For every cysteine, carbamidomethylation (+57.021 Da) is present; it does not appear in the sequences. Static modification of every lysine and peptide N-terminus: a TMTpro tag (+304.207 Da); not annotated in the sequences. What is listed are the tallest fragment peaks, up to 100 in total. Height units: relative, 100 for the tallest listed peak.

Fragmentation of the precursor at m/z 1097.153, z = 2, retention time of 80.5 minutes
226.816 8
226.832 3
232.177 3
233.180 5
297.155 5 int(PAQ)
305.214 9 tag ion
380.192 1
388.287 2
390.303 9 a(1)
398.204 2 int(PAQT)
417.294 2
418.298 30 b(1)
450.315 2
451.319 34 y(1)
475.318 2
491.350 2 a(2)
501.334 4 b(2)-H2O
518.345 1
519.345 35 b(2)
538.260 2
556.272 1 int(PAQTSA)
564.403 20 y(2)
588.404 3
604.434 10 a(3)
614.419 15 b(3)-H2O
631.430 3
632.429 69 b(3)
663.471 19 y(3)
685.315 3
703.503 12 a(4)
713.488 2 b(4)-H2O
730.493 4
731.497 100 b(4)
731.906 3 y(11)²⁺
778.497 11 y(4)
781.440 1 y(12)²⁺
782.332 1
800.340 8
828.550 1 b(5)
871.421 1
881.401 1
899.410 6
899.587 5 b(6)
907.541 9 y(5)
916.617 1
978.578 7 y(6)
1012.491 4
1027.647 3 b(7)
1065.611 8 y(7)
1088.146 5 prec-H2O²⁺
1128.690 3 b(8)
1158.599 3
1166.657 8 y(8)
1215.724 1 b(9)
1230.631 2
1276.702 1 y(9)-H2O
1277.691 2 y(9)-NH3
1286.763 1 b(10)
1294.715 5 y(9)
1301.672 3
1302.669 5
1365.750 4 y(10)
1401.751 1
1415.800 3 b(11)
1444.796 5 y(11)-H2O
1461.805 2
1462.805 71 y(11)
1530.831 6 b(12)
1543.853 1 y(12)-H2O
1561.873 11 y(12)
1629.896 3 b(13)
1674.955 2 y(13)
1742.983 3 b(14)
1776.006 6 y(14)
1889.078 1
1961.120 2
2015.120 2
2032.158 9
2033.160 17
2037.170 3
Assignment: LTIVPAQTSAEDVLK
ID confidence: very strong
Molecular formula: C86[13C]14H171N19[15N]4O30; Theoretical neutral mass: 2192.2913 Da; Matched intensity: 83%; Bond coverage: 14 of 14; Measured neutral mass: 2192.291 Da

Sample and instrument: Digestion protease: trypsin. Spectra from Orbitrap Fusion Lumos.